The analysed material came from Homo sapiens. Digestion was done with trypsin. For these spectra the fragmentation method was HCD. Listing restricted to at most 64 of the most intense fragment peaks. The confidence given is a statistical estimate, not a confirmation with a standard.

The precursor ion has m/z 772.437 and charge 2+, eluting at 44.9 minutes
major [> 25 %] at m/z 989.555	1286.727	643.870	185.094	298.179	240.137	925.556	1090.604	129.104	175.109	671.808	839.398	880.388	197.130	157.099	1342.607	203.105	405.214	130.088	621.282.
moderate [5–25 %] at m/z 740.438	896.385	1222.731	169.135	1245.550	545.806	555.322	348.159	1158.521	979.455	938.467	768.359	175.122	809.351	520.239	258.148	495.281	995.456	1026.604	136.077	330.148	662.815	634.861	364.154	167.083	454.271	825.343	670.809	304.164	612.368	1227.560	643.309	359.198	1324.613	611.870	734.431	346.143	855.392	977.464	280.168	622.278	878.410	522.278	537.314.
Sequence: KEPVTPSALVLM[Oxidation]SR, 90%
PTMs: oxidation on M12 | Theoretical neutral mass: 1542.8440 Da | Share of listed intensity explained: 43% | From protein: Aurora kinase B (AURKB, Q96GD4) | Measured neutral mass: 1542.859 Da | Order not fixed by the main ion series: K1-E2, P3-V4, P6-A8, L9-V10, L11-S13
Labelled peaks: 175.12 = y1 | 240.14 = b2-H2O | 258.15 = b2 | 280.17 = PVT-H2O internal | 298.18 = PVT internal | 454.27 = b4 | 495.28 = y9^2 | 522.28 = y4 | 537.31 = b5-H2O | 545.81 = y10^2 | 555.32 = b5 | 611.87 = y12-CH4SO^2 | 612.37 = y12-CH4SO^2 M+1 | 634.86 = y12-H2O^2 | 643.87 = y12^2 | 734.43 = y6 | 740.44 = precursor-CH4SO^2 | 925.56 = y9-CH4SO | 989.56 = y9 | 1026.60 = y10-CH4SO | 1090.60 = y10 | 1222.73 = y12-CH4SO | 1286.73 = y12